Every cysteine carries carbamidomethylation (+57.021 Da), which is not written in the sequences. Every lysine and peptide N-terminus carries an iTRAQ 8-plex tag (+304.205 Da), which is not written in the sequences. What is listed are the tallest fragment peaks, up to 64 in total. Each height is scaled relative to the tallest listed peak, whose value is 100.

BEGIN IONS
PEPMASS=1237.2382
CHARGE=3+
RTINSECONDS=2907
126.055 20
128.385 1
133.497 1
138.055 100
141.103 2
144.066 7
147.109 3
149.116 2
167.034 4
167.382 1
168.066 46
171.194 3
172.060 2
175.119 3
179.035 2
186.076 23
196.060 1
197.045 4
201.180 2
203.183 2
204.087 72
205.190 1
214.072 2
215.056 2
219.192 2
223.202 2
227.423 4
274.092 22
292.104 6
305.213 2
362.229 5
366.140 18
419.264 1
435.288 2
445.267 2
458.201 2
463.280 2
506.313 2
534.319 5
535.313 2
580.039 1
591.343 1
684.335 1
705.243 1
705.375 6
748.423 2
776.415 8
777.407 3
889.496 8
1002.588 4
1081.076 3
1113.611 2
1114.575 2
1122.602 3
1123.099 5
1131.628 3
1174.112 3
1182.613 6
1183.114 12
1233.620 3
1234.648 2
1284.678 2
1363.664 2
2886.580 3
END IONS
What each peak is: 175.119: y1 +R, 362.229: b1 +G, 463.280: b2 +T, 534.319: b3 +A, 591.343: b4 +G, 705.375: b5 +N, 776.415: b6 +A, 889.496: b7 +L, 1002.588: b8 +I, 1131.628: b9 +E, 458.201: y4-17, 777.407: y15-17(2+), 445.267: b2-18, 1113.611: b9-18, 435.288: a2, 748.423: a6, 138.055: ox HexNAc fragment, 144.066: ox HexNAc fragment, 168.066: ox HexNAc-2H2O, 186.076: ox HexNAc-H2O, 204.087: ox HexNAc, 274.092: ox NeuAc-H2O, 292.104: ox NeuAc, 366.140: ox HexHexNAc, 1081.076: Y0(2+), 1182.613: Y1(2+), 305.213: tag ion, 1183.114: Y1(2+) M+1
Likeliest peptide: GTAGNALIEGASQLVGEN[Glycan:HexNAc3Hex4NeuAc1]R
Certainty: 90%
Alternative assignments: -
Elemental formula: C142[13C]7H249N32[15N]O75 | Calculated monoisotopic mass: 3708.6890 Da | Mass error: +1.0 ppm | Matched intensity: 80% | Cleavages seen: 10 of 18 | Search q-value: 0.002 | From protein: Fibrinogen beta chain (FGB, A0A452ENA3) | Measured neutral mass: 3708.693 Da | Residues the ladder does not order: G10-N18

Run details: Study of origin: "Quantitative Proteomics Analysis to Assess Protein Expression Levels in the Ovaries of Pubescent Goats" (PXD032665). Sample: Capra hircus. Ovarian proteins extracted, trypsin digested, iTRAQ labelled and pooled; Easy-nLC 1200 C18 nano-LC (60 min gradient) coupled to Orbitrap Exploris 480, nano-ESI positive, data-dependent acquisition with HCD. Conditions of this sample: strain: Anhui white goat; material: ovary; itraq mix: prepubertal and pubertal ovaries. Proteins were digested with trypsin.